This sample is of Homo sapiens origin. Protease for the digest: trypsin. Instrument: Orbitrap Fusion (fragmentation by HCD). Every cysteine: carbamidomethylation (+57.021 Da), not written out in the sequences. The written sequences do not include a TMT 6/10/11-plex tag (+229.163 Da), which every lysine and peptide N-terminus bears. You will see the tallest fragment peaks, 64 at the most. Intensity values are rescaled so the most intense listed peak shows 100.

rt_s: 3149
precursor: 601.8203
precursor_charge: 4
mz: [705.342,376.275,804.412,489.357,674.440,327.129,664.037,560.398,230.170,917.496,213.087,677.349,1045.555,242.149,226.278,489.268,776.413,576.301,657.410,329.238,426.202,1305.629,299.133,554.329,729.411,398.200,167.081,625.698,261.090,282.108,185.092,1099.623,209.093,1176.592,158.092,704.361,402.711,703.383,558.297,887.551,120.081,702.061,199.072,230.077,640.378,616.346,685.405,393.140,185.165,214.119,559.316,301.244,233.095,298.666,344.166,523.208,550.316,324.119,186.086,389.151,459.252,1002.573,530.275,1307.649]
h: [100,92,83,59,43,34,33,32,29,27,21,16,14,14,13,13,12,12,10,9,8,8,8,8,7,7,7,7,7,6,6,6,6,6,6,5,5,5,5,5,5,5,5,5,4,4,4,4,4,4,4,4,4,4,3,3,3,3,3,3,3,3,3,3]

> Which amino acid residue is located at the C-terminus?
Residue: lysine (K).

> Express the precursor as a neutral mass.
Computed: 2403.252 Da. Method: (m/z − 1.00728) × 4.

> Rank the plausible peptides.
#1 VCSEVLQMEPDNVNALK, very strong, 99%

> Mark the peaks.
158.092 int NA-CO
185.092 int PD-CO
186.086 int NA
213.087 int PD
214.119 int NV
230.077 int DN
230.170 cleaved tag
233.095 int ME-CO
242.149 int LQ
261.090 int ME
301.244 a1
327.129 int PDN
329.238 b1
376.275 y1
389.151 int QME
489.268 b2
489.357 y2
550.316 y8^2
560.398 y3
576.301 b3
657.410 y4-NH3
674.440 y4
677.349 a4
705.342 b4
776.413 a5
804.412 b5
887.551 y6
917.496 b6
1002.573 y7
1045.555 b7
1099.623 y8
1176.592 b8
1305.629 b9